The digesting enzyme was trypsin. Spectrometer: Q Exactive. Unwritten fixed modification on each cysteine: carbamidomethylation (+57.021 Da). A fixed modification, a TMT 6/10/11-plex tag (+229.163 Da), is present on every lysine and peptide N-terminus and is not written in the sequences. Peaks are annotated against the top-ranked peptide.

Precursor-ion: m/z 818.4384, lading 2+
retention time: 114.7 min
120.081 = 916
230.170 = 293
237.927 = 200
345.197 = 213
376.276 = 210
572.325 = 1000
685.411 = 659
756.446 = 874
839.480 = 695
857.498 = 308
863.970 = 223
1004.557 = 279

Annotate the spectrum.
b(1) +D: 345.197
b(3) +IN: 572.325
b(4) +L: 685.411
b(5) +A: 756.446
b(6) +T: 857.498
b(7) +F: 1004.557
b(6)-H2O: 839.480
immonium F: 120.081
whole tag: 230.170

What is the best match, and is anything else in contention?
DINLATFIDQASV (confident, 99%)

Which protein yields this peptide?
Pterin-4-alpha-carbinolamine dehydratase (pcbd1, Q6PBI6), residues 89 to 101.

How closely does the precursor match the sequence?
The m/z calculates to 818.4432, so the error is -5.9 ppm.